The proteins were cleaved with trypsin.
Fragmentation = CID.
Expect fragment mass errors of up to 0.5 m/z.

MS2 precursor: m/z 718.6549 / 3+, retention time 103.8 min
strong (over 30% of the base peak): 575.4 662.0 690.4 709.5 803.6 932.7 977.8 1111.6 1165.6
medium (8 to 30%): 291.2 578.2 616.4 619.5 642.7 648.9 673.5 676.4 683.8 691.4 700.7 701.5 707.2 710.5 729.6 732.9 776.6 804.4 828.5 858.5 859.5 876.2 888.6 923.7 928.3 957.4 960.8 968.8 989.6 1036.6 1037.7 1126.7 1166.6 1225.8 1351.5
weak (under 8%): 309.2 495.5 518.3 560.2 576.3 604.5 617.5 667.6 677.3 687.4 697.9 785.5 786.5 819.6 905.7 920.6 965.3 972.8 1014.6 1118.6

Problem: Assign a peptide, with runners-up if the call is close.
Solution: TVC[Carbamidomethyl]EENATMEWIDGNIGSK
Probability: 99%
Not ruled out: none close

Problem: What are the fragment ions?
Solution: y3 +GSK at 291.2; y5 +NI at 518.3; y6 +G at 575.4; y7 +D at 690.4; y8 +I at 803.6; y9 +W at 989.6; y9^2+ at 495.5; y10 +E at 1118.6; y17^2+ at 977.8; b9 at 1036.6; b10 +E at 1165.6; b12^2+ +WI at 732.9; b15^2+ +DGN at 876.2; b16^2+ +I at 932.7; y7-NH3 at 673.5; y8-H2O at 785.5; y11-H2O^2+ at 616.4; b16-H2O^2+ at 923.7; y16-H2O^2+ or b8-NH3 at 888.6; y6 13C at 576.3; y7 13C at 691.4; b9 13C at 1037.7; b10 13C at 1166.6

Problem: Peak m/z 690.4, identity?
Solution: The m/z 690.4 peak is y7, meaning the last 7 residues (DGNIGSK), charge 1+.

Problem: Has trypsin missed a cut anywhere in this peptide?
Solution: Zero missed sites.